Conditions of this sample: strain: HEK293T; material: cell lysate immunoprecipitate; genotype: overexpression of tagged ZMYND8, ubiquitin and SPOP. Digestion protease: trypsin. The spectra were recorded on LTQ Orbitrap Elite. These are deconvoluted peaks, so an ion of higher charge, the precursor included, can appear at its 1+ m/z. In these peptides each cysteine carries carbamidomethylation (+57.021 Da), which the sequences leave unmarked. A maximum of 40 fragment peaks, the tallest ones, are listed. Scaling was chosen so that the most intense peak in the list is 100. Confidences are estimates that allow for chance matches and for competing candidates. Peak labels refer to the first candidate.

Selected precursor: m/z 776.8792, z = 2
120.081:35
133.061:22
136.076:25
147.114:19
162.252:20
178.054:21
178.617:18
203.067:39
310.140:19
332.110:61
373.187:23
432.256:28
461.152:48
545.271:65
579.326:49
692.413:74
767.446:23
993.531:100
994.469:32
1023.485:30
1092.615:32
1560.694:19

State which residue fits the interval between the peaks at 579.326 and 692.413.
The peaks are 113.087 apart, matching leucine or isoleucine (L/I) with residue mass 113.084.

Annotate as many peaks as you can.
y4 (432.256) | y5 (579.326) | y6 (692.413) | y9 (993.531) | y10 (1092.615) | b2 (203.067) | b3 (332.110) | b4 (461.152) | Imm-F (120.081)

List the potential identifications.
SDEEVDSVLFGSLR, probability 0.99